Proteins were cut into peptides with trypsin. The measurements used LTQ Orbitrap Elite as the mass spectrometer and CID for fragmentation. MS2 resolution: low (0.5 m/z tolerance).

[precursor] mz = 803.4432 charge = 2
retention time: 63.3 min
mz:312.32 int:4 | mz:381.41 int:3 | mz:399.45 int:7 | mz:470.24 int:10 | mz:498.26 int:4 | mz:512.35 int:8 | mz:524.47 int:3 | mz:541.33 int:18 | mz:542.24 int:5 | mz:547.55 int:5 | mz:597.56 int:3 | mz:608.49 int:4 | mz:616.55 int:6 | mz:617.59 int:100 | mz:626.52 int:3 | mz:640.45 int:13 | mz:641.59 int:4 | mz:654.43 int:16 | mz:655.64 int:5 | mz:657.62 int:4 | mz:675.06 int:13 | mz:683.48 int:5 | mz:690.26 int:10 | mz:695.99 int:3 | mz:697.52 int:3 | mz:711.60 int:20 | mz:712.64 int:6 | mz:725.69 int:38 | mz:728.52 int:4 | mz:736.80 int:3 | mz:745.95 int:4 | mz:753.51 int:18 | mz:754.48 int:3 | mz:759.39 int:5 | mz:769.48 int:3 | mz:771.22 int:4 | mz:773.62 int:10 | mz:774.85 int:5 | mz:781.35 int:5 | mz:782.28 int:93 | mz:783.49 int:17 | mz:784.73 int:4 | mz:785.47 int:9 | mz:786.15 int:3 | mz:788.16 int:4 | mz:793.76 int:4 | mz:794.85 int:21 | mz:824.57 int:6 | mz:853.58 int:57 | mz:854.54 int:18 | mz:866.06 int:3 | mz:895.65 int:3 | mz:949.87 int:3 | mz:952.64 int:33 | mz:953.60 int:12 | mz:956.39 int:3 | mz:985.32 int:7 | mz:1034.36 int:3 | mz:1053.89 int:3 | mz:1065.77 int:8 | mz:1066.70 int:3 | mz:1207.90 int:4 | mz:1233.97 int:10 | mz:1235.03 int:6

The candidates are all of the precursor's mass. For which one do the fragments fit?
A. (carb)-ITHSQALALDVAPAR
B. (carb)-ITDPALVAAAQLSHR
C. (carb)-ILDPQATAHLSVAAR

B

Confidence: fairly high, 90%
Identified fragments: 312.32 -> y2; 399.45 -> y3; 470.24 -> b4; 512.35 -> y4; 541.33 -> b5; 542.24 -> b5 13C; 617.59 -> y12^2+; 626.52 -> a6; 640.45 -> y5; 641.59 -> y5 13C; 654.43 -> b6; 675.06 -> y13^2+; 711.60 -> y6; 712.64 -> y6 13C; 725.69 -> y14^2+; 753.51 -> b7; 754.48 -> b7 13C; 794.85 -> prec-H2O^2+; 824.57 -> b8; 853.58 -> y8; 854.54 -> y8 13C; 895.65 -> b9; 952.64 -> y9; 953.60 -> y9 13C; 1065.77 -> y10; 1207.90 -> b12; 1233.97 -> y12; 1235.03 -> y12 13C